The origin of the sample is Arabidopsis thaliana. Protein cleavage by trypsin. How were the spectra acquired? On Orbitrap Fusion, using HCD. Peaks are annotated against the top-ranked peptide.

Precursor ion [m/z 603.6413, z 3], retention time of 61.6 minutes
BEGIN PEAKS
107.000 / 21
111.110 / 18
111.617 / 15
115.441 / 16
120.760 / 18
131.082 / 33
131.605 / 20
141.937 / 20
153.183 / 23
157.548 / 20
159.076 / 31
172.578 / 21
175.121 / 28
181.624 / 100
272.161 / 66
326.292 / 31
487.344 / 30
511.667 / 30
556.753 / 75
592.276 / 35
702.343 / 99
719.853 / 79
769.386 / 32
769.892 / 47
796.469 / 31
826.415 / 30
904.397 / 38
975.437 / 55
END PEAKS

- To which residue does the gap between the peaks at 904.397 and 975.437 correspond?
  Between the peaks lies a gap of 71.040, matching alanine (A), for which the residue mass is 71.037.

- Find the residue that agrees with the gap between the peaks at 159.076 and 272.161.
  The observed gap, 113.085, agrees with the residue mass of leucine or isoleucine (L/I), 113.084.

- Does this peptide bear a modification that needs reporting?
  No, none to report.

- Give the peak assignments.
    175.121 y1 +R
  702.343 y6
  904.397 y8 +SD
  975.437 y9 +A
  556.753 y10(2+) +H
  592.276 y11(2+) +A
  719.853 y14(2+) +ALA
  769.386 y15(2+) +V
  159.076 b2 +SA
  272.161 b3 +L
  131.082 a2
  769.892 y15(2+) iso1

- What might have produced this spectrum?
  SALVALAAHASDPTEAER (prob. 0.99)

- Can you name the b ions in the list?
  b2 and b3.

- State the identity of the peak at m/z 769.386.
  The peak at m/z 769.386 is assigned to y15(2+), which represents the last 15 residues (VALAAHASDPTEAER), charge 2+.